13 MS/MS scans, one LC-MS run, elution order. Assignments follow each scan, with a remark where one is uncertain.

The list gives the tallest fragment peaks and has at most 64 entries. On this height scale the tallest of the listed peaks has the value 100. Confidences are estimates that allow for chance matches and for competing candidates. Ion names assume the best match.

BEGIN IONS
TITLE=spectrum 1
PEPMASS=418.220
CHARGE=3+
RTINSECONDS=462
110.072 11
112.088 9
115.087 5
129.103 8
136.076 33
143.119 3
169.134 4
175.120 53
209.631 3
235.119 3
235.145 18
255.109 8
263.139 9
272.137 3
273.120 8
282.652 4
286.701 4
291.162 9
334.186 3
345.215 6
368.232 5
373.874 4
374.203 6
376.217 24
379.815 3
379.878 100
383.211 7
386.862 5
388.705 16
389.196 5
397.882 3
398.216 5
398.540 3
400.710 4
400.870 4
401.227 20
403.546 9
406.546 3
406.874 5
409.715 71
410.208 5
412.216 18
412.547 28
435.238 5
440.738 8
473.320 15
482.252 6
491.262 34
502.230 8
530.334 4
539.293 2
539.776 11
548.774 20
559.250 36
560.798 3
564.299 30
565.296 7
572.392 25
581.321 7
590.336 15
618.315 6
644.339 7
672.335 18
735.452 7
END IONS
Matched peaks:
175.120 y1
209.631 y3^2+
581.321 y4
291.162 y4^2+
376.217 y6^2+
440.738 y7^2+
491.262 y8^2+
379.878 y9^3+
272.137 b2
502.230 b4
559.250 b5
672.335 b6
539.776 b9^2+
401.227 y3-17
282.652 y4-17^2+
482.252 y8-18^2+
560.798 y9-17^2+
255.109 b2-17
644.339 a6
412.216 parent-18^3+
412.547 parent-17^3+
112.088 imm. R-17
136.076 imm. Y
Match: DRTEGIYSRR
Confidence: very strong, 99%
Next best: none
PTMs: none | Calculated monoisotopic mass: 1251.6320 Da | Residues the ladder does not order: S8-R9

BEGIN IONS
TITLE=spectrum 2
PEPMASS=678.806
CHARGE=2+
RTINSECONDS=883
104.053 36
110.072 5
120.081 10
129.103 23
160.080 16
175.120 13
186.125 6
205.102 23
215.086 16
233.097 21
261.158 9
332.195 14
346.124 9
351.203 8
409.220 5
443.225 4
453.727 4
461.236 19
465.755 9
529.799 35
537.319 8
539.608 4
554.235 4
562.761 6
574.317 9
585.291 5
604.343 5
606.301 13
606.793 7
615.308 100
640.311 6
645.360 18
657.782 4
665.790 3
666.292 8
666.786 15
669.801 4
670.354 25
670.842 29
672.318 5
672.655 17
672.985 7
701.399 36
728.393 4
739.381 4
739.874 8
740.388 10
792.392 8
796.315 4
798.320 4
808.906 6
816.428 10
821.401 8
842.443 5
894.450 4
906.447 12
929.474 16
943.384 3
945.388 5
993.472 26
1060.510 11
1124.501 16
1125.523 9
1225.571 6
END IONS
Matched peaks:
261.158 y3
332.195 y4
461.236 y5
574.317 y6
645.360 y7
792.392 y8
906.447 y9
453.727 y9^2+
993.472 y10
1124.501 y11
562.761 y11^2+
1225.571 y12
233.097 b2
129.103 y1-18
186.125 y2-18
443.225 y5-18
728.393 y8-64
842.443 y9-64
929.474 y10-64
1060.510 y11-64
554.235 y11-17^2+
215.086 b2-18
346.124 b3-18
205.102 a2
669.801 parent-18^2+
104.053 imm. M
Match: MTMSNM[Oxidation]AIEAGGK
Confidence: very strong, 99%
Next best: none
PTMs: oxidation on M6 | Calculated monoisotopic mass: 1355.5883 Da | Residues the ladder does not order: G11-K13

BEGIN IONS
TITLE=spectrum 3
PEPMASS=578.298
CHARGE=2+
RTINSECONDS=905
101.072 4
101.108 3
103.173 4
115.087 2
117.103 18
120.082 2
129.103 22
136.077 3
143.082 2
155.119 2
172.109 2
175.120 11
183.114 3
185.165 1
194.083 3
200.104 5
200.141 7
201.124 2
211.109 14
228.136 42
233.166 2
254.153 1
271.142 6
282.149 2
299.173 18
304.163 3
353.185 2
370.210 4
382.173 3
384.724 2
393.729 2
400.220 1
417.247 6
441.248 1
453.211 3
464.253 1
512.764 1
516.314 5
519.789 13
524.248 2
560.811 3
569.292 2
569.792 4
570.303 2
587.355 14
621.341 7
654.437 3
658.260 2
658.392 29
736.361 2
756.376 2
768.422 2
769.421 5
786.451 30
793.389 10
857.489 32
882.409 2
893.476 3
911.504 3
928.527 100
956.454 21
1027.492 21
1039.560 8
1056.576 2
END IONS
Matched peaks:
175.120 y1
621.341 y5
736.361 y6
793.389 y7
956.454 y8
1027.492 y9
200.141 b2
882.409 b8
183.114 b2-17
101.108 a1
569.292 parent-18^2+
120.082 imm. F
136.077 imm. Y
Match: KAYGDFEAVR
Confidence: very strong, 99%
Next best: none
PTMs: none | Calculated monoisotopic mass: 1154.5720 Da | Residues the ladder does not order: F6-A8
Likely co-fragmented peptide: VQAAQAAVLER, charge 2, m/z 578.33; its peaks: b2 228.136, b3 299.173, y2 304.163, b4 370.210, y3 417.247, y4 516.314, y5 587.355, y6 658.392, y7 786.451, y8 857.489, y9 928.527

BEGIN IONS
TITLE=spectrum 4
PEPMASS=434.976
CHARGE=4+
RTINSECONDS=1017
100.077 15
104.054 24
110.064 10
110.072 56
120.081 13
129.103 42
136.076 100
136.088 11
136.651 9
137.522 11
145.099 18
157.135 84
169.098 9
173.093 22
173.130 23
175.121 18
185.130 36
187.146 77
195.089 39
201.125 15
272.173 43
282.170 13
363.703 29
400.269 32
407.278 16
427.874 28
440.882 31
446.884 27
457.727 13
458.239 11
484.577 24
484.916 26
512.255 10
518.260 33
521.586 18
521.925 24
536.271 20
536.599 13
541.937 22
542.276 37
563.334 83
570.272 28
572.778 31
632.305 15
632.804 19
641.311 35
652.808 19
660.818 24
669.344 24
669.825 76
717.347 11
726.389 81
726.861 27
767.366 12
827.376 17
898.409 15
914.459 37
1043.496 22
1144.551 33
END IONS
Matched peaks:
175.121 y1
272.173 y2
400.269 y3
563.334 y4
282.170 y4^2+
726.389 y5
363.703 y5^2+
914.459 y7
457.727 y7^2+
1043.496 y8
1144.551 y9
572.778 y9^2+
641.311 y10^2+
427.874 y10^3+
669.825 y11^2+
446.884 y11^3+
484.577 y12^3+
518.260 y13^3+
541.937 y14^3+
185.130 b2
632.305 y10-18^2+
632.804 y10-17^2+
660.818 y11-18^2+
717.347 y12-18^2+
157.135 a2
145.099 int. AT-28
173.093 int. AT
195.089 int. GH
104.054 imm. M
110.072 imm. H
136.076 imm. Y
484.916 y12^3+ isotope
542.276 y14^3+ isotope
Match: LATLGHTEGMYYKPR
Confidence: very strong, 99%
Next best: none
PTMs: none | Calculated monoisotopic mass: 1735.8716 Da | Residues the ladder does not order: G9-M10

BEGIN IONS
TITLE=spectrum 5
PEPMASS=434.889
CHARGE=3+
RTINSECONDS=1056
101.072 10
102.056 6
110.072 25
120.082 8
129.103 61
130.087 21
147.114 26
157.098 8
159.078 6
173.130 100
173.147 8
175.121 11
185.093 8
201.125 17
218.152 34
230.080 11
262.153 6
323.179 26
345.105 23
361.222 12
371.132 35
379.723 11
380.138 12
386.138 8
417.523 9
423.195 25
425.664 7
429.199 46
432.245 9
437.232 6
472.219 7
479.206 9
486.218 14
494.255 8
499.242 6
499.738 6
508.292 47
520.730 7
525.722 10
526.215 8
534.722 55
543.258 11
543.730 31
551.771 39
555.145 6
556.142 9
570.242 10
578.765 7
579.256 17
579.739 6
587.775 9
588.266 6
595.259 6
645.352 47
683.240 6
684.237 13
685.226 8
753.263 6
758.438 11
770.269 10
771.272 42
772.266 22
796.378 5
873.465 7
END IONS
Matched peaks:
175.121 y1
262.153 y2
361.222 y3
508.292 y4
645.352 y5
323.179 y5^2+
758.438 y6
379.723 y6^2+
873.465 y7
437.232 y7^2+
494.255 y8^2+
551.771 y9^2+
201.125 b2
543.258 y9-17^2+
173.130 a2
345.105 int. DND
110.072 imm. H
120.082 imm. F
Match: TVDNDIHFVSR
Confidence: very strong, 99%
Next best: none
PTMs: none | Calculated monoisotopic mass: 1301.6364 Da | Residues the ladder does not order: T1-V2

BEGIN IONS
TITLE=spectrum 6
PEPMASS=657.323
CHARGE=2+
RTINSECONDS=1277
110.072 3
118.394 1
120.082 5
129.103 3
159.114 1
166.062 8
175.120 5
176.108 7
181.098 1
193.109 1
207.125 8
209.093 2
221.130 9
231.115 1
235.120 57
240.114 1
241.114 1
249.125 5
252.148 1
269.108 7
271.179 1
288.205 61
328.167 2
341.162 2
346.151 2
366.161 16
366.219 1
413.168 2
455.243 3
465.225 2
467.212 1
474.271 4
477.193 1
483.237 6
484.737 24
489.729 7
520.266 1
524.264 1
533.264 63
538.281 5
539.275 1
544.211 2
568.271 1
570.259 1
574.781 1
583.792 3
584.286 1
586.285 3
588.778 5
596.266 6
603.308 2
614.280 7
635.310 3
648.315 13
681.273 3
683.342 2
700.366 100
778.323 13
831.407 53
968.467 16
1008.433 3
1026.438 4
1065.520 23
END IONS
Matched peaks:
175.120 y1
288.205 y2
474.271 y4
603.308 y5
700.366 y6
831.407 y7
968.467 y8
484.737 y8^2+
1065.520 y9
533.264 y9^2+
583.792 y10^2+
249.125 b2
483.237 b4
614.280 b5
1026.438 b9
271.179 y2-17
586.285 y5-17
683.342 y6-17
524.264 y9-18^2+
574.781 y10-18^2+
231.115 b2-18
328.167 b3-18
465.225 b4-18
596.266 b5-18
1008.433 b9-18
221.130 a2
455.243 a4
648.315 parent-18^2+
207.125 int. PH-28
235.120 int. PH
241.114 int. HM-28
269.108 int. HM
366.161 int. PHM
413.168 int. PEAD
467.212 int. TPHM
110.072 imm. H
120.082 imm. F
Match: FTPHMPEADLR
Confidence: very strong, 99%
Next best: none
PTMs: none | Calculated monoisotopic mass: 1312.6234 Da | Residues the ladder does not order: A8-D9

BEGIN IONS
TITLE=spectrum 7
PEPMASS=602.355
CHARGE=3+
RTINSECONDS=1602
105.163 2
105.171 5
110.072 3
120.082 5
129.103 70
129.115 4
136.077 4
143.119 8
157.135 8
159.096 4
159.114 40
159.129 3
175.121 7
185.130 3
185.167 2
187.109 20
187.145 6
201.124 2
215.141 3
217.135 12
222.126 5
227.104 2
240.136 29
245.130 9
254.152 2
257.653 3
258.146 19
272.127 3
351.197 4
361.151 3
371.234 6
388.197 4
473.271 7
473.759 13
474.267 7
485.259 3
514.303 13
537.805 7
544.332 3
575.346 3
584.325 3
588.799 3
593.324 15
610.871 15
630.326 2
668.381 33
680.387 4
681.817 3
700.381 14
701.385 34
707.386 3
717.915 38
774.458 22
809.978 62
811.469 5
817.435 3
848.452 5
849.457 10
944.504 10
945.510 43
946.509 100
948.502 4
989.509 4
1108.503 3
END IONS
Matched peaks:
175.121 y1
680.387 y6
575.346 y10^2+
610.871 y11^2+
668.381 y12^2+
717.915 y13^2+
774.458 y14^2+
809.978 y15^2+
187.109 b2
258.146 b3
371.234 b4
240.136 b3-18
159.114 a2
110.072 imm. H
129.115 imm. R
Match: SVALVDAVLTRPSLHAR
Confidence: very strong, 99%
Next best: none
PTMs: none | Calculated monoisotopic mass: 1804.0319 Da | Residues the ladder does not order: S1-V2, V8-R11, P12-A16

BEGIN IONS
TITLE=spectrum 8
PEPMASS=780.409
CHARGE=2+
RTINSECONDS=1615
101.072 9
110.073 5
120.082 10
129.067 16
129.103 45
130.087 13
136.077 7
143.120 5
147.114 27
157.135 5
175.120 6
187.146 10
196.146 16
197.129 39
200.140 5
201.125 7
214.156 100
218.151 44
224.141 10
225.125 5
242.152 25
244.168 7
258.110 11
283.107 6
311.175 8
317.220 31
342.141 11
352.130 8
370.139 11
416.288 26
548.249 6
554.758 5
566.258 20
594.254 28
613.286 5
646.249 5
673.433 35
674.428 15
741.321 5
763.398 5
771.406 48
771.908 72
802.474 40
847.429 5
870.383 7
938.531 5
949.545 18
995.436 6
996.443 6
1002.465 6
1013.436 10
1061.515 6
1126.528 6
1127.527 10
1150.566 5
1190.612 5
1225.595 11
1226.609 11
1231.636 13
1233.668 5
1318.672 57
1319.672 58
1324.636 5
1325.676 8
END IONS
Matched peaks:
147.114 y1
218.151 y2
317.220 y3
416.288 y4
673.433 y7
802.474 y8
949.545 y9
225.125 b2
129.103 y1-18
130.087 y1-17
200.140 y2-18
201.125 y2-17
1231.636 y13-17
1318.672 y14-17
594.254 b7-17
741.321 b8-17
1013.436 b11-18
1126.528 b12-18
1225.595 b13-18
197.129 a2
771.406 parent-18^2+
771.908 parent-17^2+
129.067 int. AG
101.072 imm. Q
120.082 imm. F
1226.609 b13-18 isotope
1319.672 y14-17 isotope
Match: [Gln->pyro-Glu]-QISGNAGFEGSIVVAK
Confidence: very strong, 99%
Next best: none
PTMs: cyclisation to pyroglutamate on the N-terminus | Calculated monoisotopic mass: 1558.7991 Da | Residues the ladder does not order: Q1-I2, S3-G7, G10-I12

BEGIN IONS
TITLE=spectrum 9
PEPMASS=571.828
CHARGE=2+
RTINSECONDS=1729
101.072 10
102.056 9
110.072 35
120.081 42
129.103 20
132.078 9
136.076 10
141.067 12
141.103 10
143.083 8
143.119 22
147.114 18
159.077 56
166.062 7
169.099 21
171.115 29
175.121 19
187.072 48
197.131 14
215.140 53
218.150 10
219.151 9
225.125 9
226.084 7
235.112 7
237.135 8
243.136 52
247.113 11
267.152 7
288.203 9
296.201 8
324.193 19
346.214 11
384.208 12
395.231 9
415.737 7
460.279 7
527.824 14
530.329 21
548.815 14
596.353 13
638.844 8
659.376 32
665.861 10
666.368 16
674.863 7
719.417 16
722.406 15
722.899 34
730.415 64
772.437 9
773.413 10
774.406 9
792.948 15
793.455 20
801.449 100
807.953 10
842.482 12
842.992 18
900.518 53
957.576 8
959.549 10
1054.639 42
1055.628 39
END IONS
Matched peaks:
175.121 y1
288.203 y2
530.329 y4
659.376 y5
730.415 y6
801.449 y7
900.518 y8
243.136 b2
225.125 b2-18
324.193 b3-18
395.231 b4-18
102.056 a1
215.140 a2
Match: ELVAAEEILR
Confidence: very strong, 99%
Next best: none
PTMs: none | Calculated monoisotopic mass: 1141.6343 Da | Residues the ladder does not order: E1-L2, E7-I8

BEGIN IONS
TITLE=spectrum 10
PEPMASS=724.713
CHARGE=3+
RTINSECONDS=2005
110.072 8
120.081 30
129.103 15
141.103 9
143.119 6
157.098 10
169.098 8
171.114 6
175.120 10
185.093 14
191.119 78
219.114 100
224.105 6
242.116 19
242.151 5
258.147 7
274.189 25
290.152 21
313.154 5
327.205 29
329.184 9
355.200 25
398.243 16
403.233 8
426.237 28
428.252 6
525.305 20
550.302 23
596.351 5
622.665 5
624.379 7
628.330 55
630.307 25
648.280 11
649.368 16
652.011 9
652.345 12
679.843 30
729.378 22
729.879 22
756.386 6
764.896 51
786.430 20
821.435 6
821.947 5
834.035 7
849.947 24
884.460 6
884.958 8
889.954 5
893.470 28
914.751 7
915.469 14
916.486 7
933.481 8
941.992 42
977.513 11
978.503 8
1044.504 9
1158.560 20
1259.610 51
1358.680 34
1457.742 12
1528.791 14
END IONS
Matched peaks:
175.120 y1
274.189 y2
403.233 y3
550.302 y4
649.368 y5
786.430 y6
915.469 y7
1158.560 y9
1259.610 y10
630.307 y10^2+
1358.680 y11
679.843 y11^2+
1457.742 y12
729.378 y12^2+
1528.791 y13
764.896 y13^2+
821.435 y14^2+
849.947 y15^2+
893.470 y16^2+
941.992 y17^2+
628.330 y17^3+
977.513 y18^2+
652.011 y18^3+
219.114 b2
290.152 b3
756.386 y13-17^2+
884.460 y16-18^2+
884.958 y16-17^2+
933.481 y17-17^2+
191.119 a2
141.103 int. AP-28
143.119 int. GI-28
157.098 int. PS-28
169.098 int. AP
171.114 int. GI
185.093 int. PS
224.105 int. PSG-18
242.116 int. PSG
242.151 int. GIA
258.147 int. SGI
313.154 int. APSG
329.184 int. SGIA
355.200 int. PSGI
426.237 int. PSGIA
525.305 int. PSGIAV
110.072 imm. H
120.081 imm. F
652.345 y18^3+ isotope
729.879 y12^2+ isotope
Match: AFAPSGIAVVTNEEHVFEVR
Confidence: very strong, 99%
Next best: none
PTMs: none | Calculated monoisotopic mass: 2171.1011 Da | Residues the ladder does not order: A1-F2, N12-E13

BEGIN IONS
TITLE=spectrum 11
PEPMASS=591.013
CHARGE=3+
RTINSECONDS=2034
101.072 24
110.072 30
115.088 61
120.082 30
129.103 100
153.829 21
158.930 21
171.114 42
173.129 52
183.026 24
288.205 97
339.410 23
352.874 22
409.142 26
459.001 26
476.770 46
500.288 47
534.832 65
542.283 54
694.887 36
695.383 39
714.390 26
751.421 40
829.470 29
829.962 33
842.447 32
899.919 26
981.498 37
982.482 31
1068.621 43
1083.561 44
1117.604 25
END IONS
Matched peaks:
288.205 y2
500.288 y4
842.447 y7
1117.604 y9
694.887 y12^2+
751.421 y13^2+
829.470 y15^2+
171.114 b2
695.383 y6-18
476.770 y8-18^2+
120.082 imm. F
Match: IGVLGLTFKENVPDLR
Confidence: very strong, 99%
Next best: none
PTMs: none | Calculated monoisotopic mass: 1770.0040 Da | Residues the ladder does not order: G5-T7, F8-K9, E10-V12, P13-D14, L15-R16

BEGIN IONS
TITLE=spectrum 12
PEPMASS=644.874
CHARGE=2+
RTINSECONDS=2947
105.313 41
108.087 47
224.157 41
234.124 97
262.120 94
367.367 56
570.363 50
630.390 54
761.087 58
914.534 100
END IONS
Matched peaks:
630.390 y6
914.534 y9
262.120 b2
234.124 a2
Match: NFINGILDALAK
Confidence: strong, 90%
Next best: none
PTMs: none | Calculated monoisotopic mass: 1287.7187 Da | Residues the ladder does not order: N1-F2, N4-I6, L7-K12

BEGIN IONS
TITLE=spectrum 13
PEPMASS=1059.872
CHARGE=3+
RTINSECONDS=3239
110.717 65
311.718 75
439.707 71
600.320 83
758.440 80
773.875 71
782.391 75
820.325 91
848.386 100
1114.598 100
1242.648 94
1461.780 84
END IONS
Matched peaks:
758.440 y7
1114.598 y10
1242.648 y11
848.386 b8
Match: GSEEFANLPFLMVTAEAQQENIIEAVQAK
Confidence: weak, 60%
Next best: none

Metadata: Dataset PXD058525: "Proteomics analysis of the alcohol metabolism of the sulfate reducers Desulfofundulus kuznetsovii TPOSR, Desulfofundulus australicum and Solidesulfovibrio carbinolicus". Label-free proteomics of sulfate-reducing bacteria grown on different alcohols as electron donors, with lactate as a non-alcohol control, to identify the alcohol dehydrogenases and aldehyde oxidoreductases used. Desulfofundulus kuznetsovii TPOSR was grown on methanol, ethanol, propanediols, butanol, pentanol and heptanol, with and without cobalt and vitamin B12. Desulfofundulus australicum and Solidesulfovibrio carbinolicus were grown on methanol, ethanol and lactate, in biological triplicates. Experimental condition: material: cells; genotype: wild type; treatment: electron donor: ethanol; dose: 20 mM; medium: sulfate basal medium with cobalt and vitamin B12; time: mid-exponential phase. Protease: trypsin. Acquired on Orbitrap Exploris 480 with HCD.